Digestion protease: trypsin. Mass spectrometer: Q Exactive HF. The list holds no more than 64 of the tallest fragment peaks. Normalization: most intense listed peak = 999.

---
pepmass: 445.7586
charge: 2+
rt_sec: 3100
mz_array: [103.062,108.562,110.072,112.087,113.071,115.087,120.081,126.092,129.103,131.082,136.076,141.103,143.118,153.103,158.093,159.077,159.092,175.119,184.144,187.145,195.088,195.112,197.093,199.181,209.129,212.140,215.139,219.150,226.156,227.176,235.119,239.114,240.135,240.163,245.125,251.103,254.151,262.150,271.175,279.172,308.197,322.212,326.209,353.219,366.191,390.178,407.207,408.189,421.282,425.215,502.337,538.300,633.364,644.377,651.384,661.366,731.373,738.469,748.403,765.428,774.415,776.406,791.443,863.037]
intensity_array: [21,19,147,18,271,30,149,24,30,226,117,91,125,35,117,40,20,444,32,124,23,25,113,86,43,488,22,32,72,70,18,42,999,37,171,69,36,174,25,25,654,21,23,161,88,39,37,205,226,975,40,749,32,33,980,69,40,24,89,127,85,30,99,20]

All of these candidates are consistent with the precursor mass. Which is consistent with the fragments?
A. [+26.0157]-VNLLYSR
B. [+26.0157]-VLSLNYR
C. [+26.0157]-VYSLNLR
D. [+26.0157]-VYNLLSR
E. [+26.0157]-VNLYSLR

Option A.

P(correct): 0.90
Fragment ions: 112.09 -> imm R-NH3; 126.09 -> b(1); 136.08 -> imm Y; 158.09 -> y(1)-NH3; 175.12 -> y(1); 199.18 -> internal-LL-CO; 212.14 -> a(2); 227.18 -> internal-LL; 240.14 -> b(2); 245.13 -> y(2)-NH3; 251.10 -> internal-YS; 262.15 -> y(2); 353.22 -> b(3); 407.21 -> y(3)-H2O; 408.19 -> y(3)-NH3; 425.22 -> y(3); 538.30 -> y(4); 651.38 -> y(5); 748.40 -> y(6)-NH3; 765.43 -> y(6)